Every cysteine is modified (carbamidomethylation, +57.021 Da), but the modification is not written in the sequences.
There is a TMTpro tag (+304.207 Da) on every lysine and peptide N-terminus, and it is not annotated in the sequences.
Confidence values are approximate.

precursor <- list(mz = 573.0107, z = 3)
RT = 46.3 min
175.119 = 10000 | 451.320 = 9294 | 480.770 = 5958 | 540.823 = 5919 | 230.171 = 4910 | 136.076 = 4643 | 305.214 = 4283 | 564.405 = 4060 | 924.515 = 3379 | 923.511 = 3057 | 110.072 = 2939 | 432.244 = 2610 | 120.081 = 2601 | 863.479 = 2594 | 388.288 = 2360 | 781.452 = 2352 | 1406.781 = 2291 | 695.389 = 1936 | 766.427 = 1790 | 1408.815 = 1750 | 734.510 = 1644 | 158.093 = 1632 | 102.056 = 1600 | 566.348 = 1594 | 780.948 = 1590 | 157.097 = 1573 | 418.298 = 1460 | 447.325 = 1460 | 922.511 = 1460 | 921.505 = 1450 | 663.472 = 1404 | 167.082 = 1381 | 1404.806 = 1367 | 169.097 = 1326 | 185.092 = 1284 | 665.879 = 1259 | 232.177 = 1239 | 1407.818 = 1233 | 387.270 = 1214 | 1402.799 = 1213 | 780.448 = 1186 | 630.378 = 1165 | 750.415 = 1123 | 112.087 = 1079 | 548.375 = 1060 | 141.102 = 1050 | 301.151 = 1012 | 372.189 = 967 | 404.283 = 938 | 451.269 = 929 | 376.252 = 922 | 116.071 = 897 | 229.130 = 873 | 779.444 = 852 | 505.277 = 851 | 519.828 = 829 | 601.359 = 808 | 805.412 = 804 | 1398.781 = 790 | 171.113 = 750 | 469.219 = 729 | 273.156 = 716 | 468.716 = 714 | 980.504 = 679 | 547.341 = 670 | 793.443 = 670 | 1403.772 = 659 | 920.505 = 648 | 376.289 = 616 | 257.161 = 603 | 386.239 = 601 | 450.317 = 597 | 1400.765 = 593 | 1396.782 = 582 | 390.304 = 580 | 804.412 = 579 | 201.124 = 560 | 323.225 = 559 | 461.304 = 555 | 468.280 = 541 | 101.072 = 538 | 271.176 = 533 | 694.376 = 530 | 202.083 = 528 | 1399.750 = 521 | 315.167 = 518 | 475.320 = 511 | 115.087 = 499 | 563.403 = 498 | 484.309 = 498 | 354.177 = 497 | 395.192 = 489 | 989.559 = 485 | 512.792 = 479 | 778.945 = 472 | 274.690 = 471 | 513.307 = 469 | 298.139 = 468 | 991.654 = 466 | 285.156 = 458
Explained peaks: 102.056 immonium E, 112.087 immonium R-17, 136.076 immonium Y, 158.093 y1-17, 175.119 y1, 257.161 y2-17, 305.214 whole tag, 387.270 y3, 484.309 b3^2, 519.828 b4^2, 601.359 b5^2, 665.879 b6^2, 750.415 y6, 980.504 y8
Suggested sequence: KTEAYELVR
Reliability: 98%
Chemical formula: C65[13C]14H131N15[15N]4O22; Explained intensity: 20%; Observed mass: 1716.010 Da

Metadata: Derived from Arabidopsis thaliana. Peptides were generated by digestion with trypsin. The instrument in this experiment was Q Exactive HF; ions were fragmented by HCD.